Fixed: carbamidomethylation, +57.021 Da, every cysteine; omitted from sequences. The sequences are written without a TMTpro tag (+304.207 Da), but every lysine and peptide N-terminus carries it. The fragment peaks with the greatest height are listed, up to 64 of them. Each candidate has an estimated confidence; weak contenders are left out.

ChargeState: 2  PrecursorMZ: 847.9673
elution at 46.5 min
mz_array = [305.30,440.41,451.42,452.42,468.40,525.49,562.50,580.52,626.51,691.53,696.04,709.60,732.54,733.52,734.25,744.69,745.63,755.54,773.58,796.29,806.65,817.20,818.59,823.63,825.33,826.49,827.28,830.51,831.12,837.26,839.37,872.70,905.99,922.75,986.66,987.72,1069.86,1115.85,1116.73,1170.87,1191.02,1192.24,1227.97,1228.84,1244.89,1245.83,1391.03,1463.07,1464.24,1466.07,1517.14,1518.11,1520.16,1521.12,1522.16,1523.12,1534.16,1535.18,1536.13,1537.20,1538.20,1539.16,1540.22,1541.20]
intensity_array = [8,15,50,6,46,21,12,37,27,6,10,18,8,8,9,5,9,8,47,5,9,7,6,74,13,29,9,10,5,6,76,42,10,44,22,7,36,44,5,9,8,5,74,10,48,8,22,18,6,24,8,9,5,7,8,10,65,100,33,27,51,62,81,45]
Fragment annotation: y1 451.42, y2 580.52, y3 709.60, y4 823.63, y5 922.75, y6 1069.86, y7 1170.87, y8 1227.97, b1 468.40, b2 525.49, b3 626.51, b4 773.58, b5 872.70, b6 986.66, b7 1115.85, b8 1244.89, y2-H2O 562.50, y3-H2O 691.53, y4-NH3 806.65, b4-H2O 755.54, a1 440.41, a4 745.63, prec-H2O++ 839.37, y1 isotope 452.42, b6 isotope 987.72, b7 isotope 1116.73, y8 isotope 1228.84, b8 isotope 1245.83
What it could be:
* YGTFVNEEK: 99%
PTMs: only the fixed ones | Elemental formula: C65[13C]14H121N13[15N]4O23 | Calculated monoisotopic mass: 1693.9172 Da | Precursor error: +1.7 ppm | Matched intensity: 52% | From protein: Nibrin (NBN, O60934) | Precursor neutral mass: 1693.920 Da | Order not shown by the fragments: none

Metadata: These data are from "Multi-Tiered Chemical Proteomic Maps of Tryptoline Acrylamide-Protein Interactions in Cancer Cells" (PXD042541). This one is from Homo sapiens. Recorded for this sample: strain: Ramos; material: cells. The peptides come from proteins digested with trypsin. Acquired with CID fragmentation. The fragment scans are low resolution (about ±0.5 m/z).